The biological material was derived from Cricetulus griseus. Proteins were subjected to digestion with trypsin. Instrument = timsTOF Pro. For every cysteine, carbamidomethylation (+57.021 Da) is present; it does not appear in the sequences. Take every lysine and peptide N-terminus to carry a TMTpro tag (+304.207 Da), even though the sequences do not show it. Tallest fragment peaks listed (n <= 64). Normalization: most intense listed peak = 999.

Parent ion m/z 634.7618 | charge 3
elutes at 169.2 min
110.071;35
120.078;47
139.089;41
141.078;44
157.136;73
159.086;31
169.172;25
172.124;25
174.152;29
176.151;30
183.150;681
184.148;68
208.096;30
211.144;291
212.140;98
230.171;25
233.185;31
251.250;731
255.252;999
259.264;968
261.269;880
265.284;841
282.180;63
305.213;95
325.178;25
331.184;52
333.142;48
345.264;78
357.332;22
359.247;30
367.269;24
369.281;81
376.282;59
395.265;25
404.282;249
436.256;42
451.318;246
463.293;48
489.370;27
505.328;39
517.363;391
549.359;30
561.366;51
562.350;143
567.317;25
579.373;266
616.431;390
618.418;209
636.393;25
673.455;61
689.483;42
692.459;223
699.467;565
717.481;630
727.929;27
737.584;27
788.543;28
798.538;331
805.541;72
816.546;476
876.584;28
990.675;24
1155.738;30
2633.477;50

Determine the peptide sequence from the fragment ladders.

Since the precursor at m/z 634.7618 has charge 3+, its neutral mass is 1901.264 Da.

The y-ion series, read from the C-terminus, with a start of 19.018 (water plus a proton):
y1 451.318: +432.300 = K(+304.21)
y2 579.373: +128.055 = Q
y3 692.459: +113.086 = L/I
y4 805.541: +113.082 = L/I
y5 876.584: +71.043 = A
Step from the last y ion to MH+: 1025.69 = residues not identified by this step

b-ion ladder, read starting at the N-terminus, from a single proton (1.007):
b1 404.282: +403.275 = V with the terminal +304.21
b2 517.363: +113.081 = L/I
b3 616.431: +99.068 = V
b4 717.481: +101.050 = T
b5 816.546: +99.065 = V

The complement of y 876.584 lies 210.15 from b 816.546: a gap (could be L/I + P, in either order)

Together the steps give VLVTV[210.15]ALLQK, with each open stretch written as its mass. L = Leu or Ile.

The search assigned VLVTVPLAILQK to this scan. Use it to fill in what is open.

PL accounts for the 210.15 gap (calc. 210.137).
Peptide mass: 1901.257 Da (calculated).

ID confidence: confident, 99%
Assignments: 282.180 int PLA | 305.213 whole tag | 376.282 a1 | 395.265 int PLAI | 404.282 b1 | 451.318 y1 | 489.370 a2 | 517.363 b2 | 561.366 y2-H2O | 562.350 y2-NH3 | 579.373 y2 | 616.431 b3 | 689.483 a4 | 692.459 y3 | 699.467 b4-H2O | 717.481 b4 | 798.538 b5-H2O | 805.541 y4 | 816.546 b5 | 876.584 y5